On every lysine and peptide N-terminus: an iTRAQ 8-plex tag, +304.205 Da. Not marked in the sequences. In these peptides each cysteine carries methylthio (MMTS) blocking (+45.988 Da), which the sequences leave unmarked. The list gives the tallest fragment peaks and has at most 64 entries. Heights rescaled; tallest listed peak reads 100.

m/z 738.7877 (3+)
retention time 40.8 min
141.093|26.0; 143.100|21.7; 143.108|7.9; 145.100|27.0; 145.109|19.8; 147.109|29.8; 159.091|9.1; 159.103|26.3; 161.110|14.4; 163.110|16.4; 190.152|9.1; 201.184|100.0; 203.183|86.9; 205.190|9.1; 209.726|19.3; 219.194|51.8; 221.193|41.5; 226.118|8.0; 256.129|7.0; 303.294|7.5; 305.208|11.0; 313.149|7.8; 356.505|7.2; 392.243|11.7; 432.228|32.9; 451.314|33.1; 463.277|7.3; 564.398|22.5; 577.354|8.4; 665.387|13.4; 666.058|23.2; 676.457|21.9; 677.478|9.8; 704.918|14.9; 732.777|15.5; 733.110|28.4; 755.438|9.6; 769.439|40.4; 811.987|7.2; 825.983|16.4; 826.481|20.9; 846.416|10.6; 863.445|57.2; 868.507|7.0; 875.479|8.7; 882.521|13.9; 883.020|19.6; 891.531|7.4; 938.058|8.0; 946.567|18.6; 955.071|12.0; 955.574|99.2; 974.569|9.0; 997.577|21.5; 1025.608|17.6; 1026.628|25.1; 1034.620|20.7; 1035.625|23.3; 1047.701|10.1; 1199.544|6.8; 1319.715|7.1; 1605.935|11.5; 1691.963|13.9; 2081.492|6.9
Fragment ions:
mz,ion
392.243,b1
432.228,b5²⁺
451.314,y1
463.277,b2
564.398,y2
676.457,y6²⁺
677.478,y3
704.918,b7²⁺
732.777,precursor-H2O³⁺
733.110,precursor-NH3³⁺
769.439,b8²⁺
825.983,b9²⁺
826.481,b9²⁺ M+1
846.416,b5-NH3
863.445,b5
882.521,b10²⁺
883.020,b10²⁺ M+1
Suggested sequence: SAREDIKEILK (very high, 99%)
Molecular formula: C77[13C]21H172N25[15N]3O28 | Theoretical neutral mass: 2213.3511 Da | Explained intensity: 28% | Bonds covered: 7 of 10 | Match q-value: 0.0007 | Observed mass: 2213.341 Da | Order not fixed by the main ion series: R3-D5, I6-K7

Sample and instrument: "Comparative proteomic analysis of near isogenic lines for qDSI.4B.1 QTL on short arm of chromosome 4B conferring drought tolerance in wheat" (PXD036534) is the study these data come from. The sample analysed here came from Triticum aestivum. The sample: strain: near-isogenic line pair qDSI.4B.1-8; material: flag leaf; time: 7 days after anthesis; fraction: 8. Protease for the digest: trypsin. MS instrument: Q Exactive HF.